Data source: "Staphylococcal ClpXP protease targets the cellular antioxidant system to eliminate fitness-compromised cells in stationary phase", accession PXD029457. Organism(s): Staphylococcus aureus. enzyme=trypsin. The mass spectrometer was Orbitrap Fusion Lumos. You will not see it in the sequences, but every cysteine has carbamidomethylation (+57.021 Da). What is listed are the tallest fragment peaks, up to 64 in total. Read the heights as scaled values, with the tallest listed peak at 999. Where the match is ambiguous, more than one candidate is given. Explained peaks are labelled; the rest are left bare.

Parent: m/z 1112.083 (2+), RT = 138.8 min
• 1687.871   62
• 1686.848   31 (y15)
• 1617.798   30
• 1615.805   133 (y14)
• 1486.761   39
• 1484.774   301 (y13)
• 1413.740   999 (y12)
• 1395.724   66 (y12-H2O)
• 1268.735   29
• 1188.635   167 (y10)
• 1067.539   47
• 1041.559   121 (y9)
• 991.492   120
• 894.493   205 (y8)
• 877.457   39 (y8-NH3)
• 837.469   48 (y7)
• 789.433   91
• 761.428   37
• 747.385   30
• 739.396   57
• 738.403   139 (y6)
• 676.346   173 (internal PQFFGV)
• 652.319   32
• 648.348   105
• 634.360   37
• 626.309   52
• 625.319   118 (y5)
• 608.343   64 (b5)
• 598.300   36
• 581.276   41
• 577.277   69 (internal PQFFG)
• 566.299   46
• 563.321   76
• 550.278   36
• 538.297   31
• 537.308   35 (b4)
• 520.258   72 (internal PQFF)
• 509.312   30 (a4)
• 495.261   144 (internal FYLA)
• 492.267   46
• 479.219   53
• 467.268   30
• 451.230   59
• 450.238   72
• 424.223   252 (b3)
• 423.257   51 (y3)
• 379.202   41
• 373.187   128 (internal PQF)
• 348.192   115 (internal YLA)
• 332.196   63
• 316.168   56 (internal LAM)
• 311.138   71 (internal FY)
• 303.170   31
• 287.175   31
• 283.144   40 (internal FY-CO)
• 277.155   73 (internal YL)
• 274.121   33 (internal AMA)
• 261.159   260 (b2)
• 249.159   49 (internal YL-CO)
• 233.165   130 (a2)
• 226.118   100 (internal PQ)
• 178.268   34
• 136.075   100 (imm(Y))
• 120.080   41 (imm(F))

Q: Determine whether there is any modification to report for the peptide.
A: Negative.

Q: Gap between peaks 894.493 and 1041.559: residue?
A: For a gap of 147.066, the match is phenylalanine (F), with residue mass 147.068.

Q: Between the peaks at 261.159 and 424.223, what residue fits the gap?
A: The step is 163.064; tyrosine (Y) has residue mass 163.063 and matches it.

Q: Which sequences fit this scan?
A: LFYLAMAPQFFGVISDYLK
Match confidence: confident, 99%

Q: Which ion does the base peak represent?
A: The ion observed at m/z 1413.740 is y12. It represents the last 12 residues (PQFFGVISDYLK), charge 1+.

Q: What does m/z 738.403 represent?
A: The signal at m/z 738.403 corresponds to y6, namely the last 6 residues (ISDYLK), charge 1+.

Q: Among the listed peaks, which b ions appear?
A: b2, b3, b4 and b5.

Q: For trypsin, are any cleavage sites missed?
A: None were missed.